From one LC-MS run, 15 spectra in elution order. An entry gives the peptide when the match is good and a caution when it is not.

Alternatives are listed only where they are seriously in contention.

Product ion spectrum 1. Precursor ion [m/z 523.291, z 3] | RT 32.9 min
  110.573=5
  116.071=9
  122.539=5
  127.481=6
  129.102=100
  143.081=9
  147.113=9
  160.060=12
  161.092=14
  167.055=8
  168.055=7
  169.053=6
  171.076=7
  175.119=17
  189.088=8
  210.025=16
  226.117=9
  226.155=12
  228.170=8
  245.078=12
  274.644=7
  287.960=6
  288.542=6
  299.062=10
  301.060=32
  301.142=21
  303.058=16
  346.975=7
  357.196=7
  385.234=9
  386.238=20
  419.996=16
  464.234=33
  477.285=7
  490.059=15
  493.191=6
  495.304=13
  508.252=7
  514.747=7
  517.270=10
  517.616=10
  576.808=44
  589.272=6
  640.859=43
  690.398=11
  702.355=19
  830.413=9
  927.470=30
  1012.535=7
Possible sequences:
1. STVKPKPQLSH[+15.9949]SSR	favoured
Annotation:
a2 161.092
b2-H2O 171.076
y1 175.119
b2 189.088
y8++ 464.234
prec-NH3+++ 517.616
y10++ 576.808
y5 589.272
y11++ 640.859
y12++ 690.398
y6 702.355
y7 830.413
y8 927.470

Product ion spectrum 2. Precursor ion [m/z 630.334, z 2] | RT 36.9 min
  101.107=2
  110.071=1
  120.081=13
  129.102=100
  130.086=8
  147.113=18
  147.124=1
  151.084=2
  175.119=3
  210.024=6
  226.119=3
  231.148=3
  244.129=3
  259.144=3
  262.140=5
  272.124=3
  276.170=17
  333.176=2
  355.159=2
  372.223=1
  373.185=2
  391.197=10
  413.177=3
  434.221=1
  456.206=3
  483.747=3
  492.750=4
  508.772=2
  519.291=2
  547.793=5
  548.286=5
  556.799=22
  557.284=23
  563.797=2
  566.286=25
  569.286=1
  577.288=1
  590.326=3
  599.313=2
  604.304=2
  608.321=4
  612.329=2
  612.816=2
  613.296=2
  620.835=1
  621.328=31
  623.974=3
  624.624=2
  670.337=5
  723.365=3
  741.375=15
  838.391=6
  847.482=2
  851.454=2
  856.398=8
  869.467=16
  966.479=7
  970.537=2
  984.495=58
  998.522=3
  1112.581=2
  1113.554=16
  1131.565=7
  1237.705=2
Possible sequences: no confident match

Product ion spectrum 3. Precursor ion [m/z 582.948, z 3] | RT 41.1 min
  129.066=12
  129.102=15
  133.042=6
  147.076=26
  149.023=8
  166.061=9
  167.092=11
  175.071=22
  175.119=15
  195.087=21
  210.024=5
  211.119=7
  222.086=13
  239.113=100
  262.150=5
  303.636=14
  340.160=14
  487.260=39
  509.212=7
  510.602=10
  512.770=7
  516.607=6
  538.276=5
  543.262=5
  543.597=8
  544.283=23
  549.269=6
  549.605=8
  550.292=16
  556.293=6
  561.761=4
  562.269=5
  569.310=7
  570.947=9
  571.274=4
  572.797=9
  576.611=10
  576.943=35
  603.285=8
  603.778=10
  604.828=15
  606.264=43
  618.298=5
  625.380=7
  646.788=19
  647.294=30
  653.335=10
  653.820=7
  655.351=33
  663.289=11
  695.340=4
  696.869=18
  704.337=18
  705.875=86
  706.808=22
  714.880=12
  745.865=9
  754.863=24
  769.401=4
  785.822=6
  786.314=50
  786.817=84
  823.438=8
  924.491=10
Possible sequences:
1. THTTALAGRSPS[+79.9663]PASGR	probable
2. THTTALAGRS[+79.9663]PSPASGR	outside chance
Elemental formula: C68H116N25O27P | Species: Homo sapiens
Annotation (best match):
AG internal 129.066
y1 175.119
a2 211.119
b2 239.113
b3 340.160
y5 487.260
y11-H3PO4++ 512.770
prec-H3PO4+++ 550.292
y11++ 561.761
y12-H3PO4++ 569.310
prec-H2O+++ 576.943
y13-H3PO4++ 604.828
y12++ 618.298
y7-H3PO4 653.335
y13++ 653.820
y14-H3PO4++ 655.351
y14-H2O++ 695.340
y14++ 704.337
y15-H3PO4++ 705.875
y15-H2O++ 745.865
y15++ 754.863

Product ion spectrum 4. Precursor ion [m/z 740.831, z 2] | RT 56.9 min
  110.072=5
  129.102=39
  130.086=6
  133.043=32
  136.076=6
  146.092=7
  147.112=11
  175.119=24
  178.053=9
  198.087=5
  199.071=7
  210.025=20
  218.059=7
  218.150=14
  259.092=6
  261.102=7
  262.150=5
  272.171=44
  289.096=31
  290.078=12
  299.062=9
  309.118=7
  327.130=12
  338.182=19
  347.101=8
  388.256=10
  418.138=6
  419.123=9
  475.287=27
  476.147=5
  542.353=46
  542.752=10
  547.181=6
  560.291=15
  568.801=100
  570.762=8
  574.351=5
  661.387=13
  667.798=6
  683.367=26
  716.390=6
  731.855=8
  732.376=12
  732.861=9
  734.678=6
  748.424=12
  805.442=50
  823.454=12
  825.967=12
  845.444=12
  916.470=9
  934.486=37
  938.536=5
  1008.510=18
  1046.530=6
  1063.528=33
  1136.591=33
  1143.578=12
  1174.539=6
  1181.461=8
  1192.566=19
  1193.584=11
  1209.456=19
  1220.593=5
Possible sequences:
1. AGC[+57.0215]EEEGSSVSGLAK	secure
Elemental formula: C58H97N17O26S | Species: Mus musculus | Peptide ends: one end was not made by the enzyme
Annotation:
y1-H2O 129.102
y1-NH3 130.086
imm(C(cam)) 133.043
y1 147.112
y2 218.150
a3 261.102
b3 289.096
GC[+57.0215]E internal 347.101
y4 388.256
b4 418.138
C[+57.0215]EE internal 419.123
y5 475.287
GC[+57.0215]EE internal 476.147
b5 547.181
y6 574.351
y7 661.387
y13-H2O++ 667.798
y8 748.424
y9 805.442
y10-H2O 916.470
y10 934.486
y11 1063.528
y12 1192.566

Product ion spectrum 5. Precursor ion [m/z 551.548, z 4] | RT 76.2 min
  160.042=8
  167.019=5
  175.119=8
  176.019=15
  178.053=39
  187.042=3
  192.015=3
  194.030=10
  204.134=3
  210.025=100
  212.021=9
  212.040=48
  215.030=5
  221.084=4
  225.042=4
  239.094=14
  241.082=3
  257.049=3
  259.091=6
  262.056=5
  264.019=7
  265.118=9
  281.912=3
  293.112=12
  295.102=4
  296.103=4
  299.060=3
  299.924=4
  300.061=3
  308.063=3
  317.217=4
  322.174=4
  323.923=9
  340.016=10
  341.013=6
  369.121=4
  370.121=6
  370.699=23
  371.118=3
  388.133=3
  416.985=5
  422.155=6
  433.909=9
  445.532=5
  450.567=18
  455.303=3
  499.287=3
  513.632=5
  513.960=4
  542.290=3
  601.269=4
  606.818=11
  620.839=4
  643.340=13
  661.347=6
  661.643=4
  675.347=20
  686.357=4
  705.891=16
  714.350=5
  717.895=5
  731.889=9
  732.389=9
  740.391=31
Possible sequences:
1. RGESGNIKAGLEHLPPAEQAK selected as M+1	probable
Elemental formula: C94H156N30O31 | Species: Homo sapiens
Annotation:
y6++ 322.174
y7++ 370.699
b13+++ 450.567
b6 601.269
b12++ 606.818
y6 643.340
b13++ 675.347
a7 686.357
b7 714.350
b14++ 731.889
b14++ 13C 732.389
y7 740.391

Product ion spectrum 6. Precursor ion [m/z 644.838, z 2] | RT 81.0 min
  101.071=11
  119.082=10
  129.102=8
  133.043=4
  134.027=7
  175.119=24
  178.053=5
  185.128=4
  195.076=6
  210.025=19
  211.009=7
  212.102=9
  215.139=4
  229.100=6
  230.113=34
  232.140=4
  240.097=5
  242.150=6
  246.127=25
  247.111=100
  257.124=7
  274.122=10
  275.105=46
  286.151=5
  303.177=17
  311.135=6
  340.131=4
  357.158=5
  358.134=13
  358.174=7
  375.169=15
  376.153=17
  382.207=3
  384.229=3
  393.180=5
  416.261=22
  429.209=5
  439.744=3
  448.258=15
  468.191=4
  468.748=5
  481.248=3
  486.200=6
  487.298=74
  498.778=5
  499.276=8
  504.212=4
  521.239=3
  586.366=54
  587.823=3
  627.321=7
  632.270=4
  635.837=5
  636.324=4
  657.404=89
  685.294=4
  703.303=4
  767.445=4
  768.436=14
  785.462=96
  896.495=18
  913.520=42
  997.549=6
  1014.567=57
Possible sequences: unknown

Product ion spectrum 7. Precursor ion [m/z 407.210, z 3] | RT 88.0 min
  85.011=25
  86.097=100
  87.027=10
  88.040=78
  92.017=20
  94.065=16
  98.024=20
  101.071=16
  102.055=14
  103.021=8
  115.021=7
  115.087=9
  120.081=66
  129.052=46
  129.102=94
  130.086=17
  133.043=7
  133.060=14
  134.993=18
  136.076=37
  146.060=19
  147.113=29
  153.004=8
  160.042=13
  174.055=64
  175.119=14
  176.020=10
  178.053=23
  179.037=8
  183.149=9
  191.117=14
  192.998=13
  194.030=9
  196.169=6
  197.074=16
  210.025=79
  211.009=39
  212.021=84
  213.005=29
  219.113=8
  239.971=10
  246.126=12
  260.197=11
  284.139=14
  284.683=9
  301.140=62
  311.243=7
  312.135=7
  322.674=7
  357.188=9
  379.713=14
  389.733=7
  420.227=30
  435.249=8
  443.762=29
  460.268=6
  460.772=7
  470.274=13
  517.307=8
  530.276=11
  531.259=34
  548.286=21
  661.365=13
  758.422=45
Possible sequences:
1. DW[+31.9898]KPLQC[+57.0215]LK	probable
Elemental formula: C54H86N14O16S
Annotation:
imm(L/I) 86.097
a1 88.040
imm(Q) 101.071
y1-H2O 129.102
y1-NH3 130.086
imm(C(cam)) 133.043
y1 147.113
y2 260.197
y5-NH3++ 322.674
y6++ 379.713
y3 420.227
y7-NH3++ 435.249
y7++ 443.762
y4-H2O 530.276
y4-NH3 531.259
y4 548.286
y5 661.365
y6 758.422

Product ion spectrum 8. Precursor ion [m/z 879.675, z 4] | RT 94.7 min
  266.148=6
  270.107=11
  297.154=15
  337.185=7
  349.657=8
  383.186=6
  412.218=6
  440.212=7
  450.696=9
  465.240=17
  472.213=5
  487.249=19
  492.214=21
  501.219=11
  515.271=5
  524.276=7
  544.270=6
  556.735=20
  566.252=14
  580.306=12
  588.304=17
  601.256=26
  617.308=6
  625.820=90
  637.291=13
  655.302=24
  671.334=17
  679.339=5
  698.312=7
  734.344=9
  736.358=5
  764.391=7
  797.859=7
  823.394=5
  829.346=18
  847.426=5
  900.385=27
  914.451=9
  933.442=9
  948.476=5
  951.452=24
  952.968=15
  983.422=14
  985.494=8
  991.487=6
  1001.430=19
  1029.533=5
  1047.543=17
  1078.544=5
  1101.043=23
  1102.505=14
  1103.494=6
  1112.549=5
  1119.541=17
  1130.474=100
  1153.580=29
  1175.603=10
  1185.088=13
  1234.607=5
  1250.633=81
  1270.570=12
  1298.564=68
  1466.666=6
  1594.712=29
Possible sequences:
1. DRAEEPMATEPAPAGAP[+15.9949]GDLGSQPPAAKDPSPSVQG selected as M+1	probable
Elemental formula: C147H232N42O56S | Species: Homo sapiens
Annotation:
PAP internal 266.148
APAG internal 297.154
PAPA internal 337.185
b6++ 349.657
AKDP internal 412.218
b8++ 450.696
b4 472.213
y5 487.249
b9-H2O++ 492.214
b9++ 501.219
b10-H2O++ 556.735
PPAAKD internal 580.306
b5 601.256
y13-NH3++ 617.308
y13++ 625.820
y7 671.334
b6 698.312
b16++ 797.859
b7 829.346
b8 900.385
y9 914.451
b9-H2O 983.422
y10 985.494
b9 1001.430
b10 1130.474
y12 1153.580
y13 1250.633
a12 1270.570
b12 1298.564
b14 1466.666
b16 1594.712

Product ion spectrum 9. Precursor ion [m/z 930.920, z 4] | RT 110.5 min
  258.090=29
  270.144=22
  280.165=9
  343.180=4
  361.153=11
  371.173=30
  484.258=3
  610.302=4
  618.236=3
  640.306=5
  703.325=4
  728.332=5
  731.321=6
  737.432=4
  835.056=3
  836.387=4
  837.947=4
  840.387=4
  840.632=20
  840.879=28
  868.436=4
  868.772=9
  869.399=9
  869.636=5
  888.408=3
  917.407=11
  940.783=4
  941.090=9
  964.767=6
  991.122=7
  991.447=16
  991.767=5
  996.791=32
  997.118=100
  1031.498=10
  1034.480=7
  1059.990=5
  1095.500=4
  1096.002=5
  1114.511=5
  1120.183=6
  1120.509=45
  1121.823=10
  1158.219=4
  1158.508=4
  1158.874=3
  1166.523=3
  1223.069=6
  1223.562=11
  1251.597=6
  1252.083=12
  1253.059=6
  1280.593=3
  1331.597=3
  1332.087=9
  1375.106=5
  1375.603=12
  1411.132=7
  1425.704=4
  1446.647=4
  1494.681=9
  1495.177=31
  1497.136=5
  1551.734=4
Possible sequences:
1. SC[+57.0215]LPC[+57.0215]LPAASC[+57.0215]GPGTAHTTC[+57.0215]SPRPIC[+57.0215]VSC[+57.0215]PGSRF selected as M+2	probable
Elemental formula: C152H244N48O49S6
Annotation:
b3 361.153
b5 618.236
y11++ 640.306
a6 703.325
b6 731.321
y31++++ 840.387
y31++++ 13C 840.632
y31++++ 13C2 840.879
y17++ 991.447
y28+++ 996.791
y28+++ 13C 997.118
y29+++ 1034.480
y18++ 1059.990
y19++ 1095.500
y19++ 13C 1096.002
y31+++ 1120.183
y31+++ 13C 1120.509
y22++ 1223.069
y22++ 13C 1223.562
y23++ 1251.597
y24++ 1331.597
y25++ 1375.106
y25++ 13C 1375.603
b27-NH3++ 1446.647
y28++ 1494.681
y28++ 13C 1495.177

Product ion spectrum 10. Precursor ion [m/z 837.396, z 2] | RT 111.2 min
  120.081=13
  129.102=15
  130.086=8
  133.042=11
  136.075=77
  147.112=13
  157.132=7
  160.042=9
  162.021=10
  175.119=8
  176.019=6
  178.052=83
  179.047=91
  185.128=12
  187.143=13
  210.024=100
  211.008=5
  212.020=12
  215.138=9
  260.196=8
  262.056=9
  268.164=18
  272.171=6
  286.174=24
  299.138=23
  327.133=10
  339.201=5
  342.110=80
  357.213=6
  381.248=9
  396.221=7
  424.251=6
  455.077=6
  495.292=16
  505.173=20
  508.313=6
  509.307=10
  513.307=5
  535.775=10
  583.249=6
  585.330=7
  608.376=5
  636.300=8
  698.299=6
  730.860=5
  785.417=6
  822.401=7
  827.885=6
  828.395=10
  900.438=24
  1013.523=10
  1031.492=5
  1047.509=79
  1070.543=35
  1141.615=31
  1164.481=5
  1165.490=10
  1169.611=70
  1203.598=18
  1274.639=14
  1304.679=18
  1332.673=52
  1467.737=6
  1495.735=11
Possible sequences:
1. ISRVEAEDLGVYYC[+57.0215]	secure
Elemental formula: C73H112N18O25S | Peptide ends: one end was not made by the enzyme
Annotation:
imm(C(cam)) 133.042
imm(Y) 136.075
y1 179.047
YY-CO internal 299.138
YY internal 327.133
y2 342.110
y3 505.173
b10++ 535.775
b5 585.330
b7 785.417
b8 900.438
b9 1013.523
b10 1070.543
a11 1141.615
b11 1169.611
a12 1304.679
b12 1332.673
a13 1467.737
b13 1495.735

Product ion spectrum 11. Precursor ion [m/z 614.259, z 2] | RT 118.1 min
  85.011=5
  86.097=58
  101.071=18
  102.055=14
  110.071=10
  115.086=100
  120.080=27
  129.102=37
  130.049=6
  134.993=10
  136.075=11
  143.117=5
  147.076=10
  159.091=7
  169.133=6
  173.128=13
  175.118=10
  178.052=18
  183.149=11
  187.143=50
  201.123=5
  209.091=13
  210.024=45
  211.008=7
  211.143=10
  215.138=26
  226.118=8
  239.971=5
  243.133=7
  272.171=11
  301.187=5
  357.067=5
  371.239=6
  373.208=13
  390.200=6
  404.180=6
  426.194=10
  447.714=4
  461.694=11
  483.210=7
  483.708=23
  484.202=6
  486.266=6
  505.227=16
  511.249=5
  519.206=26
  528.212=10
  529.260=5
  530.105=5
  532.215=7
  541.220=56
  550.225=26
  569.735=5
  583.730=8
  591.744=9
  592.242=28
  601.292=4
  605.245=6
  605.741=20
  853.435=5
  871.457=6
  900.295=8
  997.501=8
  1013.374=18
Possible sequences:
1. TLLEQLDDDQ + a calcium ion in place of two protons (+37.947 Da) (site open)	uncertain
Annotation:
imm(L/I) 86.097
imm(Q) 101.071
imm(E) 102.055
y1-NH3 130.049
y1 147.076
a2 187.143
b2 215.138
y4 530.105
prec-H2O++ 605.245
prec-NH3++ 605.741
y7 900.295
y8 1013.374

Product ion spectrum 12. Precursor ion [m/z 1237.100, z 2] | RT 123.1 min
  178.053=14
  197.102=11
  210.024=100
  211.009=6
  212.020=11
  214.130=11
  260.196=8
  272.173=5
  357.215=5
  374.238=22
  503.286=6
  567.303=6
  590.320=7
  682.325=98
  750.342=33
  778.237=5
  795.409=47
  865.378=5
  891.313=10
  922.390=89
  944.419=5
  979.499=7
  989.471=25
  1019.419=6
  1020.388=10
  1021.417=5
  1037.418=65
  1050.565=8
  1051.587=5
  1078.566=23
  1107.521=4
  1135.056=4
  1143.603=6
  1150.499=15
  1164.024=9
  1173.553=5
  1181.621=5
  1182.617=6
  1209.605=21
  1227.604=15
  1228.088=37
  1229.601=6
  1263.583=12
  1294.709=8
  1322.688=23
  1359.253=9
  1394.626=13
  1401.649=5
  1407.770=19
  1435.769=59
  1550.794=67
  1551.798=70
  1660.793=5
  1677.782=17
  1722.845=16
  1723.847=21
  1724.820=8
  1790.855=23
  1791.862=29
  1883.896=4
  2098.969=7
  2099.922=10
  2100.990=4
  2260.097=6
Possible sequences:
1. GRPNAADLPSVMLLN[+0.9840]GDC[+57.0215]SENLK selected as M+1	probable
Elemental formula: C102H170N30O37S2 | Species: Mus musculus
Annotation:
b2-NH3 197.102
b2 214.130
y2 260.196
y3-NH3 357.215
y3 374.238
y4 503.286
b6 567.303
y5 590.320
b7 682.325
y6 750.342
b8 795.409
y7 865.378
y8 922.390
b10 979.499
y9-H2O 1019.419
y9-NH3 1020.388
y9 1037.418
a11 1050.565
b11 1078.566
y10 1150.499
b12 1209.605
prec-H2O++ 1227.604
prec-NH3++ 1228.088
y11 1263.583
b13 1322.688
y12 1394.626
a14 1407.770
b14 1435.769
b15 1550.794
b15 13C 1551.798
y15 1677.782
b17 1722.845
b17 13C 1723.847
y16 1790.855
y16 13C 1791.862
b20 2098.969

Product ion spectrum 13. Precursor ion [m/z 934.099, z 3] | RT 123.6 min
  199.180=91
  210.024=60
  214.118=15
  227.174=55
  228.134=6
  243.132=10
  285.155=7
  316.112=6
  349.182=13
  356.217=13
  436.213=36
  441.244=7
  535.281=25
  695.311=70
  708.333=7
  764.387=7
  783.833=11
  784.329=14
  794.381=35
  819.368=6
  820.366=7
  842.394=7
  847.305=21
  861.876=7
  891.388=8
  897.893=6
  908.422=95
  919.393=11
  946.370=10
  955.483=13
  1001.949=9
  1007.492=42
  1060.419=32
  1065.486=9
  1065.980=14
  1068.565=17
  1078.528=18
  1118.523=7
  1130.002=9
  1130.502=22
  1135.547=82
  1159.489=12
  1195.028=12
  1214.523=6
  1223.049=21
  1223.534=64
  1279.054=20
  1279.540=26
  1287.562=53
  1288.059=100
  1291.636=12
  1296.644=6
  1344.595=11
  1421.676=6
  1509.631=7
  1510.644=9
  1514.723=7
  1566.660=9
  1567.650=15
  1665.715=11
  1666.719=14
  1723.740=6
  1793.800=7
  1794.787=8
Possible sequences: not identified

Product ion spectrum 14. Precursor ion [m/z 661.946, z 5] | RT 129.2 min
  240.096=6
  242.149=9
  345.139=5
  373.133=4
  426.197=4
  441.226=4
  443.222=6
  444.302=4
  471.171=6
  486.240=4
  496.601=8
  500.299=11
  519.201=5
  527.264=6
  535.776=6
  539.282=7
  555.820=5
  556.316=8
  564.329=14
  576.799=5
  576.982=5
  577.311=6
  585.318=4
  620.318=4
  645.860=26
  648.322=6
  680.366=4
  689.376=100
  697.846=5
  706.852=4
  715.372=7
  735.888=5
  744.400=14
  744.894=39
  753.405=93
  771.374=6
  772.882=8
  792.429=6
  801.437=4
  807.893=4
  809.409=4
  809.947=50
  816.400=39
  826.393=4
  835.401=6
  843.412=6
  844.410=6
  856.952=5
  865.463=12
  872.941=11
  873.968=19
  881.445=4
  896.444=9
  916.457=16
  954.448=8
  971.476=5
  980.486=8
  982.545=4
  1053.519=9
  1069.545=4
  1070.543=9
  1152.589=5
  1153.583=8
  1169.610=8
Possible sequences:
1. QTEELNKQVVSSSEQLQSC[+57.0215]QAEIIELRR selected as M+3	probable
Elemental formula: C136H232N42O51S
Annotation:
SEQ internal 345.139
y3 444.302
b4-NH3 471.171
b8++ 486.240
y8++ 500.299
b9-NH3++ 527.264
b9++ 535.776
y13+++ 539.282
y9-NH3++ 555.820
y4-NH3 556.316
y9++ 564.329
b10-NH3++ 576.799
b10++ 585.318
b11-NH3++ 620.318
b13-H2O++ 706.852
b14-H2O++ 771.374
b7-NH3 826.393
b15-H2O++ 835.401
b7 843.412
b15++ 844.410
b8-NH3 954.448
b8 971.476
y16++ 980.486
b9-NH3 1053.519
b9 1070.543
b10-NH3 1152.589
b10-NH3 13C 1153.583
b10 1169.610

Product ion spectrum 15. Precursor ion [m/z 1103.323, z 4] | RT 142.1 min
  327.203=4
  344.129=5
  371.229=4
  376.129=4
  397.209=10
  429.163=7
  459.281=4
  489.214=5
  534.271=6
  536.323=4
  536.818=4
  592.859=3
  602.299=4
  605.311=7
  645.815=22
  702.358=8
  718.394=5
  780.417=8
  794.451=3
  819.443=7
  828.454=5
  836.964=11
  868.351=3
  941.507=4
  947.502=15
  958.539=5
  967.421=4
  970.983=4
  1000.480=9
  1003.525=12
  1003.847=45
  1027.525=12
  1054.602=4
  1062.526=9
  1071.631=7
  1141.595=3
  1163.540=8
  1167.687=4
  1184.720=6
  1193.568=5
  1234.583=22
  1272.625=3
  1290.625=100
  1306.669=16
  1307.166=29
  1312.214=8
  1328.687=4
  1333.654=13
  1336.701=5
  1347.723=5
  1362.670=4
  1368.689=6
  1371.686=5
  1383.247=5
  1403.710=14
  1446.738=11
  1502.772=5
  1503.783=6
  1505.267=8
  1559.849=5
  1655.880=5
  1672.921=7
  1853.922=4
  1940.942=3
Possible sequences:
1. QLLKDAAAFLLSC[+57.0215]QIPGLVKDC[+57.0215]TEYAVLPMDGATLAEVMR selected as M+2	probable
Elemental formula: C194H319N49O59S4 | Species: Mus musculus
Annotation:
PMD internal 344.129
SC[+57.0215]Q internal 376.129
LSC[+57.0215]Q internal 489.214
y4 534.271
b10++ 536.323
b11++ 592.859
y5 605.311
y12++ 645.815
y13++ 702.358
y6 718.394
b14++ 780.417
b8-NH3 794.451
y7 819.443
b15-NH3++ 828.454
b15++ 836.964
b9-NH3 941.507
y9 947.502
b9 958.539
b10-NH3 1054.602
y10 1062.526
b10 1071.631
b11-NH3 1167.687
b11 1184.720
y11 1193.568
y12-H2O 1272.625
y12 1290.625
b24++ 1336.701
y25++ 1368.689
y13 1403.710
y14 1502.772
y14 13C 1503.783
b14 1559.849
b15-NH3 1655.880
b15 1672.921

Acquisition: Organisms in this study: Homo sapiens and Mus musculus. Digestion: trypsin. What were the spectra measured on? Q Exactive.